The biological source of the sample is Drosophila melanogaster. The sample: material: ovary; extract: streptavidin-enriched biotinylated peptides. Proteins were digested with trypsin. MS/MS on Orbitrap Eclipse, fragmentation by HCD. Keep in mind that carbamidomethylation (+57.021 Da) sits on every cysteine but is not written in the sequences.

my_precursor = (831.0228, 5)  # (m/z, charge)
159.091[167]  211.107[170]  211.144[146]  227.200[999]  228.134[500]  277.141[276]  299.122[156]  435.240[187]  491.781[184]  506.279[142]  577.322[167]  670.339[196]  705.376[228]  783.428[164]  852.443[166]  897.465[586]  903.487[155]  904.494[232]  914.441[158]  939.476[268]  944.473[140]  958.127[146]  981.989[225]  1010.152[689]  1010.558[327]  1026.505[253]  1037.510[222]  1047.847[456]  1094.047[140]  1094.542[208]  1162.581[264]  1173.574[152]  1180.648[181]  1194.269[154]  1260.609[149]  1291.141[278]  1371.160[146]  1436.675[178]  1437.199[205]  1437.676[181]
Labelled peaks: y5 577.322 | y6 705.376 | y7 852.443 | y8 939.476 | y9 1026.505 | y10 1173.574 | y11 1260.609 | y16++ 944.473 | y18++ 1037.510 | y19++ 1094.047 | y20++ 1162.581 | y23++ 1291.141 | y24++ 1371.160 | y24+++ 914.441 | y25++ 1436.675 | y25+++ 958.127 | y27+++ 1010.152 | y28+++ 1047.847 | b2 228.134 | b8 897.465 | b9 1010.558 | b11 1180.648 | b2-NH3 211.107 | y19++ 13C 1094.542
Peptide candidates:
1) VQSEKPDILLGVMCGSLHIADRQITESFSSFQTSLEK (prob. 99%)
Elemental formula: C180H292N48O60S2; Monoisotopic mass: 4150.0715 Da; Mass error: +1.5 ppm; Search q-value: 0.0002; Protein match: Acetyl-CoA carboxylase, isoform A (Acc, A1Z784); Observed mass: 4150.078 Da